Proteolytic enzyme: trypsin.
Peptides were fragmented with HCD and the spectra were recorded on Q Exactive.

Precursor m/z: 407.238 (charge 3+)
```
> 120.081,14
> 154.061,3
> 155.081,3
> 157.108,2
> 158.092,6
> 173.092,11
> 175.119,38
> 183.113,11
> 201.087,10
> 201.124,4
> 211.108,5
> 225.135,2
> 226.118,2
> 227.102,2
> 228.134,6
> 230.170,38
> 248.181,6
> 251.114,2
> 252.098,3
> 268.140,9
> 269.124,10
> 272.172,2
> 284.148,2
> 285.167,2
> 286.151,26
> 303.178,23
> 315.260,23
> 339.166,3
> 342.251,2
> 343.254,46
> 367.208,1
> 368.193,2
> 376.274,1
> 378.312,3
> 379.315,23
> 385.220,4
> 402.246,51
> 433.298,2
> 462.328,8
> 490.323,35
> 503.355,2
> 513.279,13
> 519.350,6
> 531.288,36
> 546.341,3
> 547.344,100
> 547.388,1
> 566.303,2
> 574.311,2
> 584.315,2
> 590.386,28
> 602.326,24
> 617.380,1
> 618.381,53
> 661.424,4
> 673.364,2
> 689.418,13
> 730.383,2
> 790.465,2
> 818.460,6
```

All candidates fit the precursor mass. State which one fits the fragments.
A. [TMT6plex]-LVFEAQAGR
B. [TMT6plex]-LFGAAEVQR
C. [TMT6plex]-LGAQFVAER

Answer B: [TMT6plex]-LFGAAEVQR.

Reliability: firm, 99%
Ions assigned: 120.081 = immonium F | 157.108 = y1-H2O | 158.092 = y1-NH3 | 173.092 = internal AE-CO | 175.119 = y1 | 201.087 = internal AE | 228.134 = internal VQ | 230.170 = intact tag | 285.167 = y2-H2O | 286.151 = y2-NH3 | 303.178 = y2 | 315.260 = a1 | 343.254 = b1 | 385.220 = y3-NH3 | 402.246 = y3 | 462.328 = a2 | 490.323 = b2 | 513.279 = y4-H2O | 519.350 = a3 | 531.288 = y4 | 547.344 = b3 | 584.315 = y5-H2O | 590.386 = a4 | 602.326 = y5 | 618.381 = b4 | 661.424 = a5 | 673.364 = y6 | 689.418 = b5 | 730.383 = y7 | 790.465 = a6 | 818.460 = b6